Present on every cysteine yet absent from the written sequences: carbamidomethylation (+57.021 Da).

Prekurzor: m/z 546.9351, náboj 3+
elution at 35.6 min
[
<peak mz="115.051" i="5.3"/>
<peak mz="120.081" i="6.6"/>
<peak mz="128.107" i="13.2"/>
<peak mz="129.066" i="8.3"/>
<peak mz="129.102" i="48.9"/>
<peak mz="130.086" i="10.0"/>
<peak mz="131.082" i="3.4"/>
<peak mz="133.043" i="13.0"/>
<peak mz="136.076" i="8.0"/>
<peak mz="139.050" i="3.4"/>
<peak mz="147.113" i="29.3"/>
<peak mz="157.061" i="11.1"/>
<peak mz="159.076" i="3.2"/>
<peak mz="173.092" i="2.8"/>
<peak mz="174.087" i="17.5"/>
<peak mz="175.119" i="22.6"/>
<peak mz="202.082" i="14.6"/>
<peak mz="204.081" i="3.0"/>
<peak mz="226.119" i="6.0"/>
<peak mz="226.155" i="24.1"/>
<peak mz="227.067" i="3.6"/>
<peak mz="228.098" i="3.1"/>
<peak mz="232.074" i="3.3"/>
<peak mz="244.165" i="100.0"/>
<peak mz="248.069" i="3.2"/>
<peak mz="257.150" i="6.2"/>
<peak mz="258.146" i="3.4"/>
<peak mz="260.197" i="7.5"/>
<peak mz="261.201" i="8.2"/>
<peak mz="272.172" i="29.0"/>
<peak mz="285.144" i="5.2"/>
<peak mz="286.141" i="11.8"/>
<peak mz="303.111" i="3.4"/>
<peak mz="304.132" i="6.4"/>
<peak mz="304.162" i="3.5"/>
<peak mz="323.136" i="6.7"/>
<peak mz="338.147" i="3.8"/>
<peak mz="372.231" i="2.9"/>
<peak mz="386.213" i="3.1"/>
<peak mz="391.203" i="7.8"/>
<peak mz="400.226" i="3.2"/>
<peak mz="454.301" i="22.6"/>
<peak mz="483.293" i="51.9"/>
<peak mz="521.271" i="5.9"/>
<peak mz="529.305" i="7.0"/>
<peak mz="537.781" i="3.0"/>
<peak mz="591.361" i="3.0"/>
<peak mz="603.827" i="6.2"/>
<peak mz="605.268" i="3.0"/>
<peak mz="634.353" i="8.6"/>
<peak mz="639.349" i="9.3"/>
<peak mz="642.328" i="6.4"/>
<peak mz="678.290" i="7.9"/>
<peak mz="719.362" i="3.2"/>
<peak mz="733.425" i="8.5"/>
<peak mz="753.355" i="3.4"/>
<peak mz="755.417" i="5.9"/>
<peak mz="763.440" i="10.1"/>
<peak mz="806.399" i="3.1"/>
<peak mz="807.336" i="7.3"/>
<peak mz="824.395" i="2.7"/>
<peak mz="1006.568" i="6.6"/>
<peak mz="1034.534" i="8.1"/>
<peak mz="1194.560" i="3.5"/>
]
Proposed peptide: NSCAAEDKATHPLPK 0.99
Modifications: only the fixed ones
Molecular formula: C68H111N21O24S
Theoretical neutral mass: 1637.7832 Da
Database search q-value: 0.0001
Protein: Glycine amidinotransferase, mitochondrial (Gatm, Q9D964)
Taxon: Mus musculus
Observed mass: 1637.783 Da
Order not fixed by the main ion series: N1-S2, A5-E6, D7-K8, A9-T10, P12-L13
Assigned peaks: y1 +K (147.11); y2 +P (244.17); y4 +PL (454.30); y5 +H (591.36); y7 +AT (763.44); y9 +DK (1006.57); y11++ +AE (603.83); y12++ +A (639.35); y13++ +C (719.36); b2 +NS (202.08); y1-H2O (129.10); y1-NH3 (130.09); y2-H2O (226.16); a2 (174.09); int(CAA) (303.11); C(cam) immonium (133.04)

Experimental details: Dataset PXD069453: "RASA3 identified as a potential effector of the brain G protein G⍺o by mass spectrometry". The material is from Mus musculus. Experimental condition: material: whole brain lysate immunoprecipitate; treatment: control IgG IP; extract: gel plug in-gel tryptic digest. The protease here was trypsin. Tandem mass spectra were obtained on Q Exactive Plus by means of HCD fragmentation.